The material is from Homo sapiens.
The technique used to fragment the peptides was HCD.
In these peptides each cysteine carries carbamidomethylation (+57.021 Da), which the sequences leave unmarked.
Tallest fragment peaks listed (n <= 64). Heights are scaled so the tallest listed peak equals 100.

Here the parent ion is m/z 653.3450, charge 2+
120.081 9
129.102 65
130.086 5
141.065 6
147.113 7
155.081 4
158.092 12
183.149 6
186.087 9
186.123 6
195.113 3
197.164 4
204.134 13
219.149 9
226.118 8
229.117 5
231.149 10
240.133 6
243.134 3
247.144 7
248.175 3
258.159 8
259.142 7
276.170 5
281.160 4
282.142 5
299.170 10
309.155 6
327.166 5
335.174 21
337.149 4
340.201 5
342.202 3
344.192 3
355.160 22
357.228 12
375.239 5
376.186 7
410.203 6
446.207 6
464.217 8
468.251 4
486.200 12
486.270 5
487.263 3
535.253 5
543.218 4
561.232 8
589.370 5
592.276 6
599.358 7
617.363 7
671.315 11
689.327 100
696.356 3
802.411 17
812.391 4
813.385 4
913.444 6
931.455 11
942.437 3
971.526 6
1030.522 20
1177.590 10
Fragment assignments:
- 147.113: y1 +K
- 204.134: y2 +G
- 335.174: y3 +M
- 464.217: y4 +E
- 535.253: y5 +A
- 592.276: y6 +G
- 689.327: y7 +P
- 802.411: y8 +L
- 931.455: y9 +E
- 1030.522: y10 +V
- 1177.590: y11 +F
- 276.170: b2 +KF
- 375.239: b3 +V
- 617.363: b5 +EL
- 971.526: b9
- 129.102: y1-H2O
- 130.086: y1-NH3
- 186.123: y2-H2O
- 446.207: y4-H2O
- 671.315: y7-H2O
- 913.444: y9-H2O
- 258.159: b2-H2O
- 259.142: b2-NH3
- 357.228: b3-H2O
- 599.358: b5-H2O
- 248.175: a2
- 589.370: a5
- 155.081: internal-PG
- 219.149: internal-FV-CO
- 226.118: internal-PGA
- 229.117: internal-VE
- 243.134: internal-EL
- 247.144: internal-FV
- 342.202: internal-VEL
- 355.160: internal-PGAE
- 376.186: internal-FVE
- 486.200: internal-PGAEM
- 120.081: immonium F
First choice: KFVELPGAEMGK
Chance of being right: 0.99
Modifications: none; Elemental formula: C59H96N14O17S; Intensity explained: 77%; Measured neutral mass: 1304.675 Da; Order taken from the database: none